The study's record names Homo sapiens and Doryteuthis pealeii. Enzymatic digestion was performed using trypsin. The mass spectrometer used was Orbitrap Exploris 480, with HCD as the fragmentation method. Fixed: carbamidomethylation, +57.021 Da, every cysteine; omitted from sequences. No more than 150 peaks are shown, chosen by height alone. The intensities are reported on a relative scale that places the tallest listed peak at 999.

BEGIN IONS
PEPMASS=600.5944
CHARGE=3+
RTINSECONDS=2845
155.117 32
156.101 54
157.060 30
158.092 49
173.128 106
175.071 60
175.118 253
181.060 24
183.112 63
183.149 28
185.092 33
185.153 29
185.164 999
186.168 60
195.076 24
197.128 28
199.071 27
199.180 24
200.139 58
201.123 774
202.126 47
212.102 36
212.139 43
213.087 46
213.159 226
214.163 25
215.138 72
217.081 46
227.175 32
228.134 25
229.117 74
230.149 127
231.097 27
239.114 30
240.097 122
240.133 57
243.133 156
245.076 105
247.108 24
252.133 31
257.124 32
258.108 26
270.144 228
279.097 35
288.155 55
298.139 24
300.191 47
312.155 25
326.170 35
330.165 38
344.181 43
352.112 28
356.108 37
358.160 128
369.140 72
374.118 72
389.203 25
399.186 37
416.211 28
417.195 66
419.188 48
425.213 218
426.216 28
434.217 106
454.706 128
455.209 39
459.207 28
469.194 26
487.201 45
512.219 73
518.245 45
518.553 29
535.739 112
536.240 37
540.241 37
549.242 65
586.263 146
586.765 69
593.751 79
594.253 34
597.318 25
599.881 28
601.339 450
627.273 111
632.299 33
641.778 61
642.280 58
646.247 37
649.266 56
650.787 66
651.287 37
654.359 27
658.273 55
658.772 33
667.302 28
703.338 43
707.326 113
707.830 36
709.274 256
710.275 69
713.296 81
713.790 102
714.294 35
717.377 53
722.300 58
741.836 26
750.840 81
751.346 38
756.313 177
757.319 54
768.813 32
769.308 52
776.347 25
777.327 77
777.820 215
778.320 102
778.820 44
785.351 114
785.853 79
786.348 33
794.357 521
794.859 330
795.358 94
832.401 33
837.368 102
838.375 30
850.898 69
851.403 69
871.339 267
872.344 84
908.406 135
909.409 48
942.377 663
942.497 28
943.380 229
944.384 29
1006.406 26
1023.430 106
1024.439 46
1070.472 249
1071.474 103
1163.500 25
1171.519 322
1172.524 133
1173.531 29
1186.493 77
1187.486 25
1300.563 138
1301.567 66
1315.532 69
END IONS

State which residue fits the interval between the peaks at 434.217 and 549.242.
They sit 115.025 apart, and that matches aspartate (D) (residue mass 115.027).

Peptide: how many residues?
A total of 14 residues.

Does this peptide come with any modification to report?
Nope.

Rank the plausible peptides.
  DIQQEYDAKCDQMR	99%

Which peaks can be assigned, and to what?
- a2, 201.123
- y5, 709.274
- y1, 175.118
- y12-NH3++, 777.820
- y7, 908.406
- y7++, 454.706
- y3, 434.217
- y8, 1023.430
- y6, 837.368
- y12-NH3++ isotope, 778.320
- y11-NH3++, 713.790
- y11-H2O++, 713.296
- y9++, 593.751
- y9, 1186.493
- b2, 229.117
- y8++, 512.219
- y5 isotope, 710.275
- y10, 1315.532
- y4, 549.242
- y11++, 722.300
- y10-H2O++, 649.266
- y10++, 658.273
- y1-NH3, 158.092
- y6++, 419.188
- y7 isotope, 909.409
- a2 isotope, 202.126
- y8 isotope, 1024.439
- y12-NH3++ 2nd isotope, 778.820
- y7++ isotope, 455.209
- y11-NH3++ isotope, 714.294
- y9++ isotope, 594.253
- y10++ isotope, 658.772
- y6 isotope, 838.375
- y8-NH3, 1006.406
- y9 isotope, 1187.486

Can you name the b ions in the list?
b2.

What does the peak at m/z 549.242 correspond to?
That peak, m/z 549.242, is y4: the last 4 residues (DQMR), charge 1+.

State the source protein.
60 kDa neurofilament protein (Q01240, Doryteuthis pealeii), residues 309 to 322; it is shared, with other genes numbering 2.